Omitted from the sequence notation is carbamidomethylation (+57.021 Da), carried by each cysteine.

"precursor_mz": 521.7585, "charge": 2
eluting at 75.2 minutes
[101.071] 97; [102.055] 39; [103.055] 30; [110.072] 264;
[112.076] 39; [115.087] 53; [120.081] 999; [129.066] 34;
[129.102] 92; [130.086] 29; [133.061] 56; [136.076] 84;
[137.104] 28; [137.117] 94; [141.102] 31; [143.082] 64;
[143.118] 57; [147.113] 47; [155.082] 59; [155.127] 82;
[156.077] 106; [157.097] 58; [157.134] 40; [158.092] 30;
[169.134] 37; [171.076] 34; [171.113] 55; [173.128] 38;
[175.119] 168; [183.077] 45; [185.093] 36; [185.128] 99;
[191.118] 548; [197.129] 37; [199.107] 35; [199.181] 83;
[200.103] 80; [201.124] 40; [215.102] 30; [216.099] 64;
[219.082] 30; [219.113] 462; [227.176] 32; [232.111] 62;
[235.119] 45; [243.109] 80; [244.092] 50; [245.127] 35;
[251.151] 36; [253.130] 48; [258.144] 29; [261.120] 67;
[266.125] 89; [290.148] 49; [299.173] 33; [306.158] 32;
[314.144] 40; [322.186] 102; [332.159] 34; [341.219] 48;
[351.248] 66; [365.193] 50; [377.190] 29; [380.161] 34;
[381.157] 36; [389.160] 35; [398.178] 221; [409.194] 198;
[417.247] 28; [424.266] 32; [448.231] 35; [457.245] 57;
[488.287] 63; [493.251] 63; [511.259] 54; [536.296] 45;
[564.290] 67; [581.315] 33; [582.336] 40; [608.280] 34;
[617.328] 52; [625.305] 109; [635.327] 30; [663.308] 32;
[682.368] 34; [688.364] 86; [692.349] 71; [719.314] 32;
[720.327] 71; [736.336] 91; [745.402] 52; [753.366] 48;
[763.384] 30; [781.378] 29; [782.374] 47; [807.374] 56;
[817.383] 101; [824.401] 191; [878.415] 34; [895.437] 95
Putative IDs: {"FAAQNLHQN": "99%"}
Formula: C45H67N15O14; Source protein: Integrin-linked kinase-associated serine/threonine phosphatase 2C (ILKAP, Q9H0C8); Protein positions: 162-170; Species: Homo sapiens
Fragment ions: Q immonium = 101.07, H immonium = 110.07, internal AA-CO = 115.09, F immonium = 120.08, y1 = 133.06, internal AA = 143.08, a2 = 191.12, internal AQ = 200.10, b2 = 219.11, y2-H2O = 243.11, y2-NH3 = 244.09, internal LH = 251.15, y2 = 261.12, internal HQ = 266.13, b3 = 290.15, internal AQN = 314.14, internal NLH = 365.19, y6²⁺ = 377.19, y3 = 398.18, y4-H2O = 493.25, y4 = 511.26, y5-NH3 = 608.28, y5 = 625.31, y6-NH3 = 736.34, y6 = 753.37, y7-NH3 = 807.37, y7 = 824.40, y8-NH3 = 878.42, y8 = 895.44

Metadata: The sample is from Homo sapiens. Sample conditions: material: formalin-fixed paraffin-embedded tumor tissue; clinical group: diffuse large B-cell lymphoma; mixed: patient tumor and super-SILAC cell line standard; extract: tryptic peptides, strong anion exchange fractionation. These are HCD spectra.